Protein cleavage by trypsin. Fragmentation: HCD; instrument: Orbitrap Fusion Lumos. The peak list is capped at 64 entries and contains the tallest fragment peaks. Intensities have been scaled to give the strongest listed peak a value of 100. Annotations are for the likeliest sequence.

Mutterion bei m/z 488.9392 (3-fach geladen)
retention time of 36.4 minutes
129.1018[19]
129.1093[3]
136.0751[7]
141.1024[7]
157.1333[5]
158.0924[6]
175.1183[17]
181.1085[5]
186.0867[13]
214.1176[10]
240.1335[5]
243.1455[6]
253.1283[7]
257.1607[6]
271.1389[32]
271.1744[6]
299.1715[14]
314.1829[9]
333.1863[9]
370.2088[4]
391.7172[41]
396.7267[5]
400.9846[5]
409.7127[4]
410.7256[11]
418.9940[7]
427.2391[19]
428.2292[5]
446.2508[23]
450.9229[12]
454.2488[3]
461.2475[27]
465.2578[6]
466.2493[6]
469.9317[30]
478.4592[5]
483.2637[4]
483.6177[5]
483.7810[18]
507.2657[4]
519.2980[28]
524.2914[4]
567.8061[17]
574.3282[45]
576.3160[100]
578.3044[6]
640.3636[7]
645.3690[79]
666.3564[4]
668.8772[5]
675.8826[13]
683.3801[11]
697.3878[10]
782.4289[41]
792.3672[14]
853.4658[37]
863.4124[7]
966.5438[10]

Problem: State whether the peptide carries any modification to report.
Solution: Yes, the following: a diglycine remnant of ubiquitin on K2.

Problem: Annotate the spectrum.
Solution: y1-NH3 158.0924 | y1 175.1183 | internal NA 186.0867 | internal NAL 299.1715 | b2 314.1829 | y3 333.1863 | internal NALA 370.2088 | y7 2+ 391.7172 | b7 2+ 410.7256 | y8 2+ 427.2391 | b3 428.2292 | b8 2+ 446.2508 | y4 461.2475 | y12 3+ 465.2578 | prec-NH3 3+ 483.2637 | y9 2+ 483.7810 | y10 2+ 519.2980 | y11-NH3 2+ 567.8061 | y5 574.3282 | y11 2+ 576.3160 | y6 645.3690 | b6-NH3 666.3564 | b6 683.3801 | y12 2+ 697.3878 | y7 782.4289 | y8 853.4658 | y9 966.5438

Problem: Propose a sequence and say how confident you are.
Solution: AK[GG]NALAHALQSAR
Estimated probability: 99%